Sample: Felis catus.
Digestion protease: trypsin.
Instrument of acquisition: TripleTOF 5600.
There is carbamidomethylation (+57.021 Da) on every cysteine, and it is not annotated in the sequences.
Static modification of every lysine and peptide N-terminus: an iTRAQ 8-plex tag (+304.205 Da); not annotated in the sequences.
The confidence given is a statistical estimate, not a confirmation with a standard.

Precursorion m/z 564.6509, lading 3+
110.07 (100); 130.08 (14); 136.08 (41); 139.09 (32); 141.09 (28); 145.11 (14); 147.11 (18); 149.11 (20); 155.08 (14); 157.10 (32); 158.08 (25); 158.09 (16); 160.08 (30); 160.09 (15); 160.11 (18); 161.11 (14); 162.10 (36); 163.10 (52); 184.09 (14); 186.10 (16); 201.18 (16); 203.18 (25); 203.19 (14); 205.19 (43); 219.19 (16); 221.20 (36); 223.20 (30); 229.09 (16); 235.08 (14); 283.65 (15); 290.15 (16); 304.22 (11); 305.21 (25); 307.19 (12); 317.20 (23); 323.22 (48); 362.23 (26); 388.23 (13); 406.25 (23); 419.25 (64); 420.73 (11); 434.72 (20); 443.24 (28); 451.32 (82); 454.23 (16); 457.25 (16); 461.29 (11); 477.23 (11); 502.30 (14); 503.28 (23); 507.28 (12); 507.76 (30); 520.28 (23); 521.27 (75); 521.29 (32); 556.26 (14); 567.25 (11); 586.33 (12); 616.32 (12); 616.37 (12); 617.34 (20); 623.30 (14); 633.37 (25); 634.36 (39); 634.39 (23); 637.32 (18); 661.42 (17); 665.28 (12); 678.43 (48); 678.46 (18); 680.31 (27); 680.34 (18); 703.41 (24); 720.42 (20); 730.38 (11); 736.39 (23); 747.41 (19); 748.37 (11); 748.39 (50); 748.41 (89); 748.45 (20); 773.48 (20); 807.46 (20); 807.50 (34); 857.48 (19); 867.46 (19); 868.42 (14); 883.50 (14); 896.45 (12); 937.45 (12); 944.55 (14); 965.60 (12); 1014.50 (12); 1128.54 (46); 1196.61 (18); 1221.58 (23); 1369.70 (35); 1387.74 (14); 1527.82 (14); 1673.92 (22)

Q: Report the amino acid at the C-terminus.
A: Lysine (K)

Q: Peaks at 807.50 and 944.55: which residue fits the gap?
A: Between the peaks lies a gap of 137.05, matching histidine (H), for which the residue mass is 137.06.

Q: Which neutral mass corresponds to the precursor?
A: 1690.931 Da [(m/z − 1.00728) × 3].

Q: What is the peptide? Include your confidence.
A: TDLNHENLK
Confidence in the match: 0.99

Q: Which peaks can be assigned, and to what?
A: 451.32 -> y1, 678.43 -> y3, 807.50 -> y4, 944.55 -> y5, 586.33 -> y7²⁺, 406.25 -> b1, 521.29 -> b2, 634.36 -> b3, 748.41 -> b4, 443.24 -> b5²⁺, 1014.50 -> b6, 507.76 -> b6²⁺, 1128.54 -> b7, 661.42 -> y3-NH3, 521.27 -> y6-NH3²⁺, 503.28 -> b2-H2O, 616.37 -> b3-H2O, 867.46 -> b5-H2O, 434.72 -> b5-NH3²⁺, 556.26 -> b7-NH3²⁺, 720.42 -> a4, 110.07 -> imm H, 305.21 -> whole tag

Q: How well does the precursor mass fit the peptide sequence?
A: m/z (calc) = 564.6561; error = -9.1 ppm.

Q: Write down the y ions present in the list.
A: y1, y3, y4, y5 and y7.

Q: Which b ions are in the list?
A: b1, b2, b3, b4, b5, b6 and b7.

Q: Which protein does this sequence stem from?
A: Creatine kinase M-type (CKB, A0ABI7XVN2), residues 154 to 162.